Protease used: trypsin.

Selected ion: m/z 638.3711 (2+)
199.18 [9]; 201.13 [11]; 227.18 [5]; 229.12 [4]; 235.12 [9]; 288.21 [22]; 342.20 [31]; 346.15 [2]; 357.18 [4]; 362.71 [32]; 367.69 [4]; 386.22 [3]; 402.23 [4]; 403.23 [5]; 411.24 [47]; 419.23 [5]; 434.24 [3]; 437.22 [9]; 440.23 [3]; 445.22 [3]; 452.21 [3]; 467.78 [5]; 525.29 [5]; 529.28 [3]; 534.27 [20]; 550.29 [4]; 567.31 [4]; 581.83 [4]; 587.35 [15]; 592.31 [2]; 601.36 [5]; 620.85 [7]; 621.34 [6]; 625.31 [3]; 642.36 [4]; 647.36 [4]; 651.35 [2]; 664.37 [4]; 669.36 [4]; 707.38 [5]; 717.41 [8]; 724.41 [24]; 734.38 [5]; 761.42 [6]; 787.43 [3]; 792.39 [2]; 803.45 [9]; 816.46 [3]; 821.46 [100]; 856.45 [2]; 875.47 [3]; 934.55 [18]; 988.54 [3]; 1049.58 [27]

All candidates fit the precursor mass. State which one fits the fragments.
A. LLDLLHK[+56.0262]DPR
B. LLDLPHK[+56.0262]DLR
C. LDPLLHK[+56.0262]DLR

The answer is B. Count the b and y ions that match: 9 for A, 14 for B and 8 for C.

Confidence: probable, 90%
Ion assignments:
821.46,y6
411.24,y6(2+)
362.71,y5(2+)
342.20,b3
1049.58,y8
724.41,y5
288.21,y2
534.27,internal PHK[+56.0262]D
934.55,y7
587.35,y4
199.18,a2
437.22,internal HK[+56.0262]D
803.45,y6-H2O
403.23,y3
525.29,y8(2+)
707.38,y5-NH3
467.78,y7(2+)
402.23,y6-H2O(2+)
581.83,y9(2+)
988.54,b8